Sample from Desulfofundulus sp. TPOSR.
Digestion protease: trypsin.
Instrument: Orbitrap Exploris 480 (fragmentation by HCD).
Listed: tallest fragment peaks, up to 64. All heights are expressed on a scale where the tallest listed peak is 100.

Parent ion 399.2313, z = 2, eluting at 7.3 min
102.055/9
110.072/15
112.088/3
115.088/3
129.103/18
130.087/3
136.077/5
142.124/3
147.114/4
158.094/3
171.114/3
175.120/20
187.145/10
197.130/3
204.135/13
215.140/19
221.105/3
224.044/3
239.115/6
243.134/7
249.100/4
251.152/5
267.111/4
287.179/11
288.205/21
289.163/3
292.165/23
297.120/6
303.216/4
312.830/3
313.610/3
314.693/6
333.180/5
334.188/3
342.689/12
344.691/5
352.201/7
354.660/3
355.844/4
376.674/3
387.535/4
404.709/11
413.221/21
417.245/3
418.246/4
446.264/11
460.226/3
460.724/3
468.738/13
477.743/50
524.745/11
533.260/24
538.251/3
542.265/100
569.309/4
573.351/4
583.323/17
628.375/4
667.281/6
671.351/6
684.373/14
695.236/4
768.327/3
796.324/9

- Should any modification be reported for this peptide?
  No reportable modification.

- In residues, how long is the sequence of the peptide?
  It contains 7 residues.

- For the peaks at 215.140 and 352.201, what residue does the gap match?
  The separation is 137.061, consistent with histidine (H) at residue mass 137.059.

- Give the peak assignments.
  102.055 imm. E; 110.072 imm. H; 129.103 y1-H2O; 130.087 y1-NH3; 147.114 y1; 187.145 a2; 197.130 b2-H2O; 204.135 y2; 215.140 b2; 292.165 y5^2; 333.180 y3; 334.188 b3-H2O; 342.689 y6^2; 352.201 b3; 446.264 y4; 583.323 y5; 684.373 y6

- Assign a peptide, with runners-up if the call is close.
  LTHLEGK, probability 99%

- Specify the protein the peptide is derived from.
  tRNA-2-methylthio-N(6)-dimethylallyladenosine synthase (miaB, A0A6N7ITZ1, Desulfofundulus thermobenzoicus), residues 434 to 440; it is shared, with other genes numbering 1.

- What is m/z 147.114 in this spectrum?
  The signal at m/z 147.114 corresponds to y1, namely the last residue (K), charge 1+.